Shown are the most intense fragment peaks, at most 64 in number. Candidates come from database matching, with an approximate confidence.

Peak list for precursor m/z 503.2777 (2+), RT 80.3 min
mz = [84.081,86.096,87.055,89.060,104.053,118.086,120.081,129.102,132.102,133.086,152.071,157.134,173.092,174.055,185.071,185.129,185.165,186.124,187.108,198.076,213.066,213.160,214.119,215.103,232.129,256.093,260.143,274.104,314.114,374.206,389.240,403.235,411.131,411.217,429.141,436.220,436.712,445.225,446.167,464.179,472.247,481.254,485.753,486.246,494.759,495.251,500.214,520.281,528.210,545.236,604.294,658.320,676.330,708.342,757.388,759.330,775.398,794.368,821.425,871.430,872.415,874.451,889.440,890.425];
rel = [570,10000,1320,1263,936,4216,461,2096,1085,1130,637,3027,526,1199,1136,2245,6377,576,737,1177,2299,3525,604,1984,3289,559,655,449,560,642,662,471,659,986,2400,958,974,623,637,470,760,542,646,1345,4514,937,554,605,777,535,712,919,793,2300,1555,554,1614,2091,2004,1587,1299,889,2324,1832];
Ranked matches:
  ALLGMMKEL (confidence 98%)
Chemical formula: C44H80N10O12S2
Monoisotopic mass: 1004.5399 Da
Mass error: +1.0 ppm
Intensity explained: 31%
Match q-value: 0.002
Precursor neutral mass: 1004.541 Da
Ions assigned: 86.096 immonium L/I | 494.759 parent-NH3(2+) | 157.134 a2 | 708.342 y6 | 185.129 b2 | 821.425 y7 | 132.102 y1 | 411.217 y7(2+) | 104.053 immonium M | 874.451 b8 | 389.240 y3 | 520.281 y4 | 84.081 immonium K-NH3

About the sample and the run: The sample was sourced from Homo sapiens. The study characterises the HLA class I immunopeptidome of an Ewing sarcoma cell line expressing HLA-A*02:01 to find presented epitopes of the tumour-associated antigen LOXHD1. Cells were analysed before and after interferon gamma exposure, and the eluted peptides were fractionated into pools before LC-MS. Sample conditions: run type: fraction series; strain: SK-N-MC expressing HLA-A*02:01; material: cells; health: Ewing sarcoma; treatment: interferon gamma; dose: 100 IU/mL; time: 24 h; extract: HLA class I peptides (bb7.2 immunoprecipitation); fraction: 2. Undigested sample; no protease applied. Mass spectrometer: Orbitrap Fusion. Fragmentation method: HCD.